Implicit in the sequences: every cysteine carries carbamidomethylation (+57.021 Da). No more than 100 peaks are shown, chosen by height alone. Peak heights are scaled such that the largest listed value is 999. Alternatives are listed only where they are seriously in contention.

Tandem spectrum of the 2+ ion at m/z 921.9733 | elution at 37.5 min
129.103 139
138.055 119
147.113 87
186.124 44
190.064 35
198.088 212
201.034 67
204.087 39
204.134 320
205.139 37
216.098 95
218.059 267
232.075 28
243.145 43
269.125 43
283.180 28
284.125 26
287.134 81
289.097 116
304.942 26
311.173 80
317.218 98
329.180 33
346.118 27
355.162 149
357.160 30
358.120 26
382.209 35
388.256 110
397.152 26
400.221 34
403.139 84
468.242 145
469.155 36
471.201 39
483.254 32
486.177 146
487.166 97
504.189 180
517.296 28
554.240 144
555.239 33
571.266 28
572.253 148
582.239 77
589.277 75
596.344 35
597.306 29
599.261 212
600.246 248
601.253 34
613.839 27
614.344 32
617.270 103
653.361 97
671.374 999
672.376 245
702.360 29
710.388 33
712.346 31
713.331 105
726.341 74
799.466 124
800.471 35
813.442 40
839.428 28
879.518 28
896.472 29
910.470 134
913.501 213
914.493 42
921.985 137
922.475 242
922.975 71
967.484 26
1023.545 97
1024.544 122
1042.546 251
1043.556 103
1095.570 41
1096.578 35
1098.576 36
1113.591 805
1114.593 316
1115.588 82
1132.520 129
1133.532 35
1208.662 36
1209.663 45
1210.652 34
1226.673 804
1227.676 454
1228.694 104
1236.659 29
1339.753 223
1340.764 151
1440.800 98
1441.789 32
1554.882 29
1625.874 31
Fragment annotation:
- y1, 147.11
- y2, 204.13
- y3, 317.22
- y4, 388.26
- y5, 517.30
- y7, 671.37
- y8, 799.47
- y9, 913.50
- y10, 1042.55
- y11, 1113.59
- y12, 1226.67
- y12^2, 613.84
- y13, 1339.75
- y14, 1440.80
- y16, 1625.87
- y16^2, 813.44
- b2, 218.06
- b3, 289.10
- b4, 403.14
- b5, 504.19
- b6, 617.27
- y1-18, 129.10
- y2-18, 186.12
- y7-18, 653.36
- y9-17, 896.47
- y10-18, 1024.54
- y11-18, 1095.57
- y12-18, 1208.66
- y12-17, 1209.66
- b5-18, 486.18
- b5-17, 487.17
- b6-18, 599.26
- b6-17, 600.25
- b7-18, 712.35
- b7-17, 713.33
- a2, 190.06
- a6, 589.28
- internal NT-18, 198.09
- internal NT, 216.10
- internal CA, 232.08
- internal NK, 243.15
- internal ANT-18, 269.13
- internal PGE, 284.13
- internal ANT, 287.13
- internal NTI-18, 311.17
- internal NTI, 329.18
- internal CAN, 346.12
- internal PGEA, 355.16
- internal ANTI, 400.22
- internal PGEAI, 468.24
- y2 M+1, 205.14
- b6-17 M+1, 601.25
- y12^2 M+1, 614.34
- y7 M+1, 672.38
- y8 M+1, 800.47
- y10 M+1, 1043.56
- y11-18 M+1, 1096.58
- y11 M+1, 1114.59
- y11 M+2, 1115.59
- y12 M+1, 1227.68
- y13 M+1, 1340.76
Likeliest peptide: GCANTIIAENKPGEAIGK
Match confidence: 0.99
Alternatives: nothing close
Modifications: only the fixed ones
Precursor error: +0.8 ppm
Share of listed intensity explained: 79%
Bonds covered: 15 of 17
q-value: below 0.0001
Protein match: succinate dehydrogenase (DPMN_021450, A0A9D4NM66)
Neutral mass: 1841.932 Da
Order not shown by the fragments: G1-C2, P12-G13

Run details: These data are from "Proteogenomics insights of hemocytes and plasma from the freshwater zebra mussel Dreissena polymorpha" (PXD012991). The sample under study is from Dreissena polymorpha. Digested with trypsin. The data come from Q Exactive.